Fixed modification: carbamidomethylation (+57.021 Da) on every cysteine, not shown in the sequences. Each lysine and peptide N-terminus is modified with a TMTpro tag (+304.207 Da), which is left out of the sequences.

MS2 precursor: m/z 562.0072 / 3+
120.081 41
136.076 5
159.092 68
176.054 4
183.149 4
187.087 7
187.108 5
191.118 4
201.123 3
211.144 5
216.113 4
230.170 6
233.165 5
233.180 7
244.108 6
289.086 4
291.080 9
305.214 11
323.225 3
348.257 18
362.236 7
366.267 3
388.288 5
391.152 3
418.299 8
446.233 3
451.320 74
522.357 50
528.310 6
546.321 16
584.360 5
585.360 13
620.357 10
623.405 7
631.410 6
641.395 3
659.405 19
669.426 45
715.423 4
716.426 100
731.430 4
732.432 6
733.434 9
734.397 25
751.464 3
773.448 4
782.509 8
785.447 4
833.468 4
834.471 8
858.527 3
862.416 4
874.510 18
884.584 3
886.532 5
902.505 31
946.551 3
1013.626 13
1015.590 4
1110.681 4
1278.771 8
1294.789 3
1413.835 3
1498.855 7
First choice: GPSLGWLFAK
ID confidence: 99%
PTMs: only the fixed ones | Elemental formula: C69[13C]14H128N14[15N]4O18 | Mass error: -0.4 ppm | Matched intensity: 66% | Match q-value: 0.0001 | Protein match: Kalirin (Kalrn, A0A8I6AUW1) | Protein positions: 11-20 | Species: Rattus norvegicus | Stretches of unproven order: P2-S3
What each peak is: 451.32 [y1]; 522.36 [y2]; 669.43 [y3]; 782.51 [y4]; 362.24 [b1]; 546.32 [b3]; 659.41 [b4]; 716.43 [b5]; 902.51 [b6]; 1015.59 [b7]; 528.31 [b3-H2O]; 641.40 [b4-H2O]; 631.41 [a4]; 874.51 [a6]; 201.12 [int SL]; 216.11 [int GW-CO]; 244.11 [int GW]; 120.08 [immonium F]; 159.09 [immonium W]; 305.21 [intact tag]

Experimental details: The analysed material came from Rattus norvegicus. Sample conditions: material: hippocampus; time: aged (70 weeks old at start); tmt mix: ethanol gavage and water gavage rats; fraction: 3. Proteolysis was carried out with trypsin. Instrument for these spectra: Q Exactive HF.